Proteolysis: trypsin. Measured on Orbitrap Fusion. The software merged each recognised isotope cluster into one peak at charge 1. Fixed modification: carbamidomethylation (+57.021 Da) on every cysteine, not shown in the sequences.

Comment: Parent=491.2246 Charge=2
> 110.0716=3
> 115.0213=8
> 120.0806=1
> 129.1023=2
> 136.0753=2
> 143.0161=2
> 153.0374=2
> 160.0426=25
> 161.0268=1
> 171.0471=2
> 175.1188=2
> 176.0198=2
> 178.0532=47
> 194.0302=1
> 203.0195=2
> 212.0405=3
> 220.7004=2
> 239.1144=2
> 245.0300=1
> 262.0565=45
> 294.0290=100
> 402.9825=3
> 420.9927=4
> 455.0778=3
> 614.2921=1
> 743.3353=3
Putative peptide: THEFYER
Reliability: 0.90
Molecular formula: C44H60N12O14
Theoretical neutral mass: 980.4352 Da
Explained intensity: 5%
Backbone bonds with an ion: 3 of 6
Neutral mass: 980.435 Da
Order not shown by the fragments: T1-H2, F4-E6
Matched peaks: imm H = 110.0716, imm F = 120.0806, imm Y = 136.0753, y1 = 175.1188, b2 = 239.1144, y4 = 614.2921, y5 = 743.3353